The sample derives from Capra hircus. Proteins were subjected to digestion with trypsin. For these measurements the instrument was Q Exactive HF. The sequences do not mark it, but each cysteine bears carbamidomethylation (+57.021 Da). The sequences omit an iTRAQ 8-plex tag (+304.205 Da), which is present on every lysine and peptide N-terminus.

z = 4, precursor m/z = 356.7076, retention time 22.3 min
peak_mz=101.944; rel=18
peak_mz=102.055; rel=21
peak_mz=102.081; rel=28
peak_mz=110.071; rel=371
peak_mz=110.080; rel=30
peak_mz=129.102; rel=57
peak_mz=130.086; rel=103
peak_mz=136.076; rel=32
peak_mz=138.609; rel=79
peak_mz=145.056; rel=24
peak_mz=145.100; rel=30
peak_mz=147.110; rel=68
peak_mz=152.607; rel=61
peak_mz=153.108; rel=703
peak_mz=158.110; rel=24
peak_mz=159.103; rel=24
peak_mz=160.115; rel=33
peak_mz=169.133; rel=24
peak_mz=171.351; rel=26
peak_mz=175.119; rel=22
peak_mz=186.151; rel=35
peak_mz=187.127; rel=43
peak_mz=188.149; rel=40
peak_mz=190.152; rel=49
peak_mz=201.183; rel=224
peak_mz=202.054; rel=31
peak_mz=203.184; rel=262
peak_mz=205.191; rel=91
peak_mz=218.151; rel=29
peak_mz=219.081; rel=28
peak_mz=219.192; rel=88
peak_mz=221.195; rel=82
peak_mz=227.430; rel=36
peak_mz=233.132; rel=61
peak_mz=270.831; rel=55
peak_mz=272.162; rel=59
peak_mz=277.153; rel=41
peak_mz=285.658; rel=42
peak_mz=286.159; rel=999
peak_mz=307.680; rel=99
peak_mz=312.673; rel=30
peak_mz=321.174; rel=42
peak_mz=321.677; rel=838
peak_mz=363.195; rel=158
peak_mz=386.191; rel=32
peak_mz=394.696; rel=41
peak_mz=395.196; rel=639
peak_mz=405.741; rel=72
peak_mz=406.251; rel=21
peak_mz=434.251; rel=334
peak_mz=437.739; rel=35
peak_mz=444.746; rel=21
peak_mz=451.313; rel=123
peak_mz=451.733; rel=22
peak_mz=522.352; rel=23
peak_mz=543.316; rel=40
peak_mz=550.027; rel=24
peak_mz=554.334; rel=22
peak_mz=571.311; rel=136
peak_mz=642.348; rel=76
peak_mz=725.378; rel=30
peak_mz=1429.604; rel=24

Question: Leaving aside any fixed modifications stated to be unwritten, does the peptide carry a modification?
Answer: Affirmative: oxidation on M4.

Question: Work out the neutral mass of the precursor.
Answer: Neutral mass = 4 × (m/z − 1.00728) = 1422.801 Da.

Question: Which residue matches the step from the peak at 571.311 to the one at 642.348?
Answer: A residue mass of 71.037, that of alanine (A), matches the observed gap of 71.037.

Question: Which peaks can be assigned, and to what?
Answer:
451.313  y1
522.352  y2
434.251  b1
571.311  b2
286.159  b2^2
642.348  b3
321.677  b3^2
395.196  b4^2
451.733  b5^2
277.153  b2-H2O^2
312.673  b3-H2O^2
386.191  b4-H2O^2
543.316  a2
219.081  internal-AM(+15.99)
102.055  Imm-E
110.071  Imm-H

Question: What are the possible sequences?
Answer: {"EHAM(+15.99)LAK": 0.99}

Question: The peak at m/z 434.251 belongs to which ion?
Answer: m/z 434.251 is labelled b1, which refers to the first residue (E), charge 1+.

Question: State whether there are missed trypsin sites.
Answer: Missed sites: 0.

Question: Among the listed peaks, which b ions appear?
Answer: b1, b2, b3, b4 and b5.